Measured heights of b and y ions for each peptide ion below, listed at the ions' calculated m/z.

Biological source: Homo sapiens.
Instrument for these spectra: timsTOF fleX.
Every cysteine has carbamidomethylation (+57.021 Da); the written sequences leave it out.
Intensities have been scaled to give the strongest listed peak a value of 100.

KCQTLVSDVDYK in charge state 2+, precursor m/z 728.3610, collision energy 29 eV
310.176 79 y2
524.271 63 y4
631.323 100 b5
639.298 64 y5
726.330 60 y6
730.392 29 b6
932.451 66 b8
1039.531 37 y9
1146.546 47 b10
1167.589 28 y10
1309.609 39 b11
1327.620 10 y11

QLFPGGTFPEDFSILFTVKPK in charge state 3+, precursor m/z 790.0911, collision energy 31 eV
389.218 91 b3
572.377 67 y5
701.362 100 b7
719.445 36 y6
990.527 75 y18^2
1064.062 88 y19^2

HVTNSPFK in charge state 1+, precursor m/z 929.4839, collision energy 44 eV
338.182 89 b3
391.234 13 y3
452.225 29 b4
539.257 100 b5
592.309 96 y5
693.357 92 y6

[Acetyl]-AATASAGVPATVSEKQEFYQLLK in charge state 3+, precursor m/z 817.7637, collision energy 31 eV
286.140 31 b3
357.177 35 b4
373.281 22 y3
444.209 17 b5
501.340 35 y4
515.246 19 b6
572.267 33 b7
671.336 54 b8
756.389 43 b16^2
756.409 45 y12^2
806.933 50 y13^2
890.978 45 y15^2
940.512 67 y16^2
940.514 23 y7
969.023 100 y17^2
1004.541 35 y18^2
1039.542 32 b12
1048.057 65 y19^2
1083.576 32 y20^2
1134.099 50 y21^2
1412.742 16 y11

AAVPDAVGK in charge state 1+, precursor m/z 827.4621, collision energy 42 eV
242.150 48 b3
339.203 34 b4
525.267 49 b6
586.320 100 y6
624.335 53 b7
681.357 50 b8

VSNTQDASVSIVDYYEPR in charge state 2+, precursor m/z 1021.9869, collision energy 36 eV
272.172 65 y2
530.257 100 b5
564.278 11 y4
645.284 43 b6
716.321 73 b7
727.341 88 y5
803.353 54 b8
842.368 19 y6
902.421 79 b9
941.436 41 y7
1141.552 62 y9
1240.621 68 y10
1398.690 40 y12
1513.717 51 y13